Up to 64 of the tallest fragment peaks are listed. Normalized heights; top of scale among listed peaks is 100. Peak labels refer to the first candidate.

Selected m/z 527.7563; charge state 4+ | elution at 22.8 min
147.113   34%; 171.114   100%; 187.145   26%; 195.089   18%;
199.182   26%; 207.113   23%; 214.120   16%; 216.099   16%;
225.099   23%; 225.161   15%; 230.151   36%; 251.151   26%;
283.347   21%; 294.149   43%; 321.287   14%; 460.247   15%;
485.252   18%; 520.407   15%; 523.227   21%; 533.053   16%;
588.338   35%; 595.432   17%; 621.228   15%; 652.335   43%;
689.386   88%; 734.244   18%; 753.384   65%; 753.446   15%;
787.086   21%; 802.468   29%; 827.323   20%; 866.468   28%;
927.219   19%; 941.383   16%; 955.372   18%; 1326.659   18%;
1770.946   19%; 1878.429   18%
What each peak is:
| m/z | ion |
|---|---|
| 147.113 | y1 |
| 294.149 | y2 |
| 652.335 | y6 |
| 753.384 | y7 |
| 866.468 | y8 |
| 1326.659 | y12 |
| 171.114 | b2 |
| 230.151 | y2-CH4SO |
| 588.338 | y6-CH4SO |
| 689.386 | y7-CH4SO |
| 802.468 | y8-CH4SO |
Best hit: VAVNTHC[+57.0215]HADHITSTGLM[+15.9949]K - 90%
Precursor error: +1.0 ppm | Backbone bonds with an ion: 7 of 18 | From protein: Persulfide dioxygenase ETHE1, mitochondrial (ethe1, A0A8P4KDW4) | Position in protein: 117-135 | Taxon: Dicentrarchus labrax | Residues the ladder does not order: V1-A2, V3-C7, H8-H11, S14-L17

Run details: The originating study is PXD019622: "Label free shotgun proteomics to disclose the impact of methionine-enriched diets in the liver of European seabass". The sample comes from Dicentrarchus labrax. The sample: material: liver; time: 85 days of feeding. The digestion used trypsin. Note that the instrument was Q Exactive.